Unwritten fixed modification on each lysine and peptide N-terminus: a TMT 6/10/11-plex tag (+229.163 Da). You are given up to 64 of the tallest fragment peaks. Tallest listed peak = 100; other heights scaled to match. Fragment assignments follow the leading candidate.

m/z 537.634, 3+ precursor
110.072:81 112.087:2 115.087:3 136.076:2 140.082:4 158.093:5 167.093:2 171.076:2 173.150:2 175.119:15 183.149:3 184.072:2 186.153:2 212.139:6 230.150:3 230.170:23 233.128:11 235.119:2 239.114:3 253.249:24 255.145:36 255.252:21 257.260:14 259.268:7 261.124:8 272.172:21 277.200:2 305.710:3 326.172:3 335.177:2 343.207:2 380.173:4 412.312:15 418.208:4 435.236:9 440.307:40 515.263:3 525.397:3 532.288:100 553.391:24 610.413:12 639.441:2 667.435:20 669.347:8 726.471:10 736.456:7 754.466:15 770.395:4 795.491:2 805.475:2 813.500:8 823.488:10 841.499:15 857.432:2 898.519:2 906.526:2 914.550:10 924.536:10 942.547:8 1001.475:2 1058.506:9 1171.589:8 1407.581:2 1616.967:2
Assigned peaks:
175.119 → y1 +R
272.172 → y2 +P
435.236 → y3 +Y
532.288 → y4 +P
669.347 → y5 +H
335.177 → y5²⁺
770.395 → y6 +T
857.432 → y7 +S
1001.475 → y9 +GS
1058.506 → y10 +G
1171.589 → y11 +L
440.307 → b2 +PI
553.391 → b3 +L
610.413 → b4 +G
667.435 → b5 +G
754.466 → b6 +S
841.499 → b7 +S
942.547 → b8 +T
158.093 → y1-NH3
255.145 → y2-NH3
418.208 → y3-NH3
515.263 → y4-NH3
736.456 → b6-H2O
823.488 → b7-H2O
924.536 → b8-H2O
412.312 → a2
525.397 → a3
639.441 → a5
726.471 → a6
813.500 → a7
914.550 → a8
233.128 → PY-CO internal
235.119 → HP internal
239.114 → TH internal
261.124 → PY internal
110.072 → immonium H
112.087 → immonium R-NH3
136.076 → immonium Y
230.170 → tag ion
Peptide call: PILGGSSTHPYPR - confident, 99%
Modifications: only the fixed ones; Molecular formula: C70[13C]4H116N19[15N]O20; Backbone bonds with an ion: 11 of 12; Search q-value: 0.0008; Neutral mass: 1609.880 Da

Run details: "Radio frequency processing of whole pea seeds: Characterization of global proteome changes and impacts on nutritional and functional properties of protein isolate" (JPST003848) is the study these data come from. Sample source (organism): Lathyrus oleraceus subsp. oleraceus. Sample details: material: seed protein isolate. The protease here was trypsin. Acquisition was done on Q Exactive.